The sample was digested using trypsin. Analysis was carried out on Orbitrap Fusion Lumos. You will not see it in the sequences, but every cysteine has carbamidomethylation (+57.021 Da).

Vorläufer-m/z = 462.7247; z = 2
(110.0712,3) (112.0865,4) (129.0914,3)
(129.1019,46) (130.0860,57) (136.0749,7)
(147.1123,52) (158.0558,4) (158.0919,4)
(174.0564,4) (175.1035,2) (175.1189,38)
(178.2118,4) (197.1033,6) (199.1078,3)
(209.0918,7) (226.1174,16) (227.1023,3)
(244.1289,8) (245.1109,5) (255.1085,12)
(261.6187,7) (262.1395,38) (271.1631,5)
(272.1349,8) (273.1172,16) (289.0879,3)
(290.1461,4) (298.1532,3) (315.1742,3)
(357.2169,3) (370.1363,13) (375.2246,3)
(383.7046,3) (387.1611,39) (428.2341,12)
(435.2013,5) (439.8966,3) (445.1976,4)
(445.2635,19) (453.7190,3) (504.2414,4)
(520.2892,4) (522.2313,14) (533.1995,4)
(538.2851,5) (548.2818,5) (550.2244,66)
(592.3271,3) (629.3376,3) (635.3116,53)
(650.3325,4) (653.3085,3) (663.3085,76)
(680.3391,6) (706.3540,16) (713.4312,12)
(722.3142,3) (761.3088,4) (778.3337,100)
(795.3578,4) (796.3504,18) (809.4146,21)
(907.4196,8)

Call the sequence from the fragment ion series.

A precursor at m/z 462.7247 with charge 2+ means a neutral mass of 923.435 Da.

From a start of water plus a proton (19.018), the y ions read from the C-terminal end:
y1 147.1123: +128.0945 = K
y2 262.1395: +115.0272 = D
y3 375.2246: +113.0851 = L/I
y4 538.2851: +163.0605 = Y
y5 653.3085: +115.0234 = D
y6 809.4146: +156.1061 = R
Whole peptide (MH+) minus the last y ion: 115.03 = D

b series | from N-terminus | start H+ (1.007):
b2 272.1349: +271.1276 = a gap consistent with D + R
b3 387.1611: +115.0262 = D
b4 550.2244: +163.0633 = Y
b5 663.3085: +113.0841 = L/I
b6 778.3337: +115.0252 = D
Last b ion to whole peptide (MH+, less water): 128.10 = K

The assignment is DRDYLDK, and calculation gives its mass as 923.435 Da. Note that the steps do not separate L from I.

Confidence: 0.99
Marked peaks:
* 778.3337 = b6
* 663.3085 = b5
* 550.2244 = b4
* 130.0860 = y1-NH3
* 635.3116 = a5
* 147.1123 = y1
* 129.1019 = y1-H2O
* 387.1611 = b3
* 262.1395 = y2
* 809.4146 = y6
* 522.2313 = a4
* 370.1363 = b3-NH3
* 255.1085 = b2-NH3
* 244.1289 = y2-H2O
* 272.1349 = b2
* 136.0749 = imm Y
* 548.2818 = internal RDYL
* 538.2851 = y4
* 245.1109 = y2-NH3
* 533.1995 = b4-NH3
* 761.3088 = b6-NH3
* 112.0865 = imm R-NH3
* 453.7190 = p-H2O^2
* 653.3085 = y5
* 375.2246 = y3